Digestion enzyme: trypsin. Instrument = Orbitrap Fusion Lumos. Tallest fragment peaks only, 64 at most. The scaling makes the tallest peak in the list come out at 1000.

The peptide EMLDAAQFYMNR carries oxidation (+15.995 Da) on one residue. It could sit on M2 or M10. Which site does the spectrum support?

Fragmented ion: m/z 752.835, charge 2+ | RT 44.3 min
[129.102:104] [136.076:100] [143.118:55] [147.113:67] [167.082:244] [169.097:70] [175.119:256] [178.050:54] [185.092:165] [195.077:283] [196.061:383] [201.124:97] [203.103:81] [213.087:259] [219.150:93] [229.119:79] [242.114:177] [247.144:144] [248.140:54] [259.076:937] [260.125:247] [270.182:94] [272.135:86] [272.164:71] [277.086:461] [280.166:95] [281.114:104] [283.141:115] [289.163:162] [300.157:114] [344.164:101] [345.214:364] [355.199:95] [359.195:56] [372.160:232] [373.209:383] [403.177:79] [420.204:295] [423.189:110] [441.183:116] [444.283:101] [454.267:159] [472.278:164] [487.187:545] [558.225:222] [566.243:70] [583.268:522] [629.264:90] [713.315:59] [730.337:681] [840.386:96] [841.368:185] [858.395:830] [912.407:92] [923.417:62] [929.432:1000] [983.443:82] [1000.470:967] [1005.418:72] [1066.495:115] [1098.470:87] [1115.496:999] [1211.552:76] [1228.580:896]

Judged by y(7) at 929.432, y(8) at 1000.470 and y(9) at 1115.496, the fit is to M2 and not to M10. The modification is located at M2, i.e. EM[+15.9949]LDAAQFYMNR.

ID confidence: very strong, 99%
Peak identities: y(1) at 175.119; y(2) at 289.163; y(3) at 420.204; y(4) at 583.268; y(5) at 730.337; y(6) at 858.395; y(7) at 929.432; y(8) at 1000.470; y(9) at 1115.496; y(10) at 1228.580; b(2) at 277.086; y(2)-17 at 272.135; y(3)-17 at 403.177; y(4)-17 at 566.243; y(5)-17 at 713.315; y(6)-17 at 841.368; y(7)-17 at 912.407; y(8)-17 at 983.443; y(9)-17 at 1098.470; y(10)-17 at 1211.552; b(2)-64 at 213.087; b(2)-18 at 259.076; b(3)-18 at 372.160; b(4)-18 at 487.187; b(5)-18 at 558.225; b(6)-18 at 629.264; internal-LD-28 at 201.124; internal-LD at 229.119; internal-LDA at 300.157; imm(Y) at 136.076